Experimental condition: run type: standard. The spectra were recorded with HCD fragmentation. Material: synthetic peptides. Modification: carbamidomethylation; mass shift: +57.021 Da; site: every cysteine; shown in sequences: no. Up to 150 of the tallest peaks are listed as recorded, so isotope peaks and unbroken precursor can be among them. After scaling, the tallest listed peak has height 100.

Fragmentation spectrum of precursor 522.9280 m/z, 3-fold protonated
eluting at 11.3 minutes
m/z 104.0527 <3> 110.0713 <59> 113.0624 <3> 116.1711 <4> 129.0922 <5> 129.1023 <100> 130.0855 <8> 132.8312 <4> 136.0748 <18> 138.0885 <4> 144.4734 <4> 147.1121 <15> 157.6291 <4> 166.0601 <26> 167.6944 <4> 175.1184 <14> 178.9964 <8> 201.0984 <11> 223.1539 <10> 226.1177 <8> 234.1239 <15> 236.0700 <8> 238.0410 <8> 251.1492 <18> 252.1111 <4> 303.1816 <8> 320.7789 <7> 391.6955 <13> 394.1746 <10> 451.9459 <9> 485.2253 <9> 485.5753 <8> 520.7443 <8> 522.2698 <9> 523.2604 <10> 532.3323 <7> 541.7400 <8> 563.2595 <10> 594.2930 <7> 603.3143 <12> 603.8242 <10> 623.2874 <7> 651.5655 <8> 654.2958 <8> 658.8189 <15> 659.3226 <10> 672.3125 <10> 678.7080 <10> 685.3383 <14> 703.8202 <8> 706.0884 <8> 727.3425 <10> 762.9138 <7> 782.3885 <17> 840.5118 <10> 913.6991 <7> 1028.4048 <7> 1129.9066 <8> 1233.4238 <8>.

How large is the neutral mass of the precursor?
1565.762 Da, i.e. (m/z − 1.00728) × 3.

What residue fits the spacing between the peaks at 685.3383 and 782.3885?
The gap equals 97.0502 and corresponds to proline (P), which has a residue mass of 97.0528.

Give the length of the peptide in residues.
Residues: 12.

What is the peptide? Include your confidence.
{"IHNYEKPYKCSK": "near certain"}

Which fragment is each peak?
| m/z | ion |
|---|---|
| 129.1023 | y1-H2O |
| 110.0713 | immonium H |
| 136.0748 | immonium Y |
| 251.1492 | b2 |
| 782.3885 | y6 |
| 658.8189 | y10^2 |
| 147.1121 | y1 |
| 685.3383 | y5 |
| 391.6955 | y6^2 |
| 394.1746 | y3 |
| 223.1539 | a2 |
| 727.3425 | y11^2 |
| 659.3226 | y10^2 iso1 |
| 130.0855 | y1-NH3 |

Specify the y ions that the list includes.
y1, y3, y5, y6, y10 and y11.